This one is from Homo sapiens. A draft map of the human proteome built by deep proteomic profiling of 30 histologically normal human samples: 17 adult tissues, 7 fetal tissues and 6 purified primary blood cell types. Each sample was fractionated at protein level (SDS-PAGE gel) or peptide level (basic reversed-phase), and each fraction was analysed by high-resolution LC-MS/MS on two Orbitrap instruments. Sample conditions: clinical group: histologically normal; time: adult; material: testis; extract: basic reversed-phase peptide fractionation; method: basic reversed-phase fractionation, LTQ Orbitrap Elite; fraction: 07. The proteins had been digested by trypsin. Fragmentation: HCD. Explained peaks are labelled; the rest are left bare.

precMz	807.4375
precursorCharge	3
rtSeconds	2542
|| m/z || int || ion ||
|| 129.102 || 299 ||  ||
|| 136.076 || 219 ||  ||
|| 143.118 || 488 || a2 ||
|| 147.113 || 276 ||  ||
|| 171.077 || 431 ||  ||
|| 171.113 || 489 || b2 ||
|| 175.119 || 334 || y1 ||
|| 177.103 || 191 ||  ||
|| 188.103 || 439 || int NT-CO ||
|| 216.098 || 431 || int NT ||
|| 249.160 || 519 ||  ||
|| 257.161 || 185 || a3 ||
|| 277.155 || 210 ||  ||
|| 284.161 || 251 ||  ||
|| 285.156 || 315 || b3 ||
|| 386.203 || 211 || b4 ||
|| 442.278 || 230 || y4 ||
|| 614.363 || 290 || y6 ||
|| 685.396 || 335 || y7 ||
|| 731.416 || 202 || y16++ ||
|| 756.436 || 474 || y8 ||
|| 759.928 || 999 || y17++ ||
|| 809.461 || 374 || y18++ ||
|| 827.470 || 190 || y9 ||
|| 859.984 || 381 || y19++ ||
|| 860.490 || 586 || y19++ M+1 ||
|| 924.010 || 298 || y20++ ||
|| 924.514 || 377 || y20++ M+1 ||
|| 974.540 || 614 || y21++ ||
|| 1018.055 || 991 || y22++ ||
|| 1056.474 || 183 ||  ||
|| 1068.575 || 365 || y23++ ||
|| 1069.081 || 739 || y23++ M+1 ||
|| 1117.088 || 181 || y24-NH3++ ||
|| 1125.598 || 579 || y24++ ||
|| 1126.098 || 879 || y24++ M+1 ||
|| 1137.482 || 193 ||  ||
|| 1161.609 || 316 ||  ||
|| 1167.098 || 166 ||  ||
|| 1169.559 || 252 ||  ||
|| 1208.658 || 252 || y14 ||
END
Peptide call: VANTSTQTVGPRPAAAAAAAATPAVR
Probability correct: 0.99
Modified residues: none; Theoretical neutral mass: 2419.2932 Da; Precursor error: -1.0 ppm; Share of listed intensity explained: 78%; Cleavages seen: 16 of 25; Protein match: Polyadenylate-binding protein 3 (PABPC3, Q9H361); Protein positions: 476-501